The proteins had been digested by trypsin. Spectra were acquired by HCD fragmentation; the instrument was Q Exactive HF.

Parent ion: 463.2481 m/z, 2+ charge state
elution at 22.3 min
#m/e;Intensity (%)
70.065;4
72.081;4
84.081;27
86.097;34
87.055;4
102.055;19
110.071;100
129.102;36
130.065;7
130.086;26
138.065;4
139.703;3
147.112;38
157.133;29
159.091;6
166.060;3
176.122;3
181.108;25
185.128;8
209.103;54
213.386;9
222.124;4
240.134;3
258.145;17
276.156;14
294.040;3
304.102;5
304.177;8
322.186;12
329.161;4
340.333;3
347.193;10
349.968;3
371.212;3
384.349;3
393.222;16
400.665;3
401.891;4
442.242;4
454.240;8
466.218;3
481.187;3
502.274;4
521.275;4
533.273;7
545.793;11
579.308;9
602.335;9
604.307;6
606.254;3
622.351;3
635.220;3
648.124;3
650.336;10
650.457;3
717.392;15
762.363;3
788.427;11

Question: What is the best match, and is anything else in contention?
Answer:
  HAIAWAEK	firm, 99%

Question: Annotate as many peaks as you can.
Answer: y1+ = 147.112 | y2+ = 276.156 | y3+ = 347.193 | y4+ = 533.273 | y5+ = 604.307 | y6+ = 717.392 | y7+ = 788.427 | b2+ = 209.103 | b3+ = 322.186 | b4+ = 393.222 | b5+ = 579.308 | b6+ = 650.336 | y1-H2O+ = 129.102 | y1-NH3+ = 130.086 | y2-H2O+ = 258.145 | b3-H2O+ = 304.177 | a2+ = 181.108 | p-H2O++ = 454.240 | internal AI-CO = 157.133 | internal AI = 185.128 | internal AWA = 329.161 | internal AIAW = 442.242 | immonium K-NH3 = 84.081 | immonium L/I = 86.097 | immonium E = 102.055 | immonium H = 110.071 | immonium W = 159.091

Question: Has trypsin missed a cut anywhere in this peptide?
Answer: Missed sites: 0.

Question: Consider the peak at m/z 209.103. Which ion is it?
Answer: At m/z 209.103 the ion is b2+, which denotes the first 2 residues (HA), charge 1+.

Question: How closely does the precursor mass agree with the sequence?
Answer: The expected m/z is 463.2482, making the error -0.1 ppm.

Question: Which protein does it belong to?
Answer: Small ribosomal subunit protein bS6 (rpsF, A0A1H4T8V9, Maribacter dokdonensis), residues 96 to 103; the same sequence is also encoded elsewhere (other genes: 1).